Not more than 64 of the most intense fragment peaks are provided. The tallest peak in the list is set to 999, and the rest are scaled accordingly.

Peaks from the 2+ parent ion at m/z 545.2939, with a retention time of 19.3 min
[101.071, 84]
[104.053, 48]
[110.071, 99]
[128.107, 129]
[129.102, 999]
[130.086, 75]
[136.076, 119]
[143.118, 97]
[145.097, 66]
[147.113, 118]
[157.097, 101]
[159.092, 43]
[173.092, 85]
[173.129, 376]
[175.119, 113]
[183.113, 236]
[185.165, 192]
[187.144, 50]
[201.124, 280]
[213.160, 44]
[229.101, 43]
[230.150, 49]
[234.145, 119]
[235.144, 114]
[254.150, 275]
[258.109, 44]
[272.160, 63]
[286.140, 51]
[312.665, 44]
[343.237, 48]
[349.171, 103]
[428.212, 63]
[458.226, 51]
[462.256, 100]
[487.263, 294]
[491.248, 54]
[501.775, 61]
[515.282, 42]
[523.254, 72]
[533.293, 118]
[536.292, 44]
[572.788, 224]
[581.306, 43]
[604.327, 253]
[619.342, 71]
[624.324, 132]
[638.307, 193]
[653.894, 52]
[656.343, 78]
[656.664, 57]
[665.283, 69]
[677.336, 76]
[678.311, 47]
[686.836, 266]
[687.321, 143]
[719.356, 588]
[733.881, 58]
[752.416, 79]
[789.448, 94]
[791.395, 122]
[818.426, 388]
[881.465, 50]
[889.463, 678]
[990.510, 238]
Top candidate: VTAVDAALDSK
How sure: 0.99
Lower-ranked matches: none found
PTMs: none
Formula: C46H80N12O18
Explained intensity: 58%
Source protein: Efflux transporter, RND family, MFP subunit (Amuc_1939, B2UNN6)
Position in protein: 268-278
Assigned peaks: [(147.113, "y1"), (234.145, "y2"), (349.171, "y3"), (462.256, "y4"), (533.293, "y5"), (604.327, "y6"), (719.356, "y7"), (818.426, "y8"), (889.463, "y9"), (990.510, "y10"), (201.124, "b2"), (272.160, "b3"), (129.102, "y1-H2O"), (130.086, "y1-NH3"), (515.282, "y5-H2O"), (183.113, "b2-H2O"), (254.150, "b3-H2O"), (173.129, "a2"), (536.292, "prec-H2O^2+"), (145.097, "int(TA-CO)"), (173.092, "int(TA)"), (258.109, "int(DAA)"), (286.140, "int(AVD)")]

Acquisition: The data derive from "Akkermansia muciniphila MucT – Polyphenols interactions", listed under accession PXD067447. Sample origin: Akkermansia muciniphila ATCC BAA-835. Protease used: trypsin. Fragmentation by HCD; spectra measured on Orbitrap Exploris 480.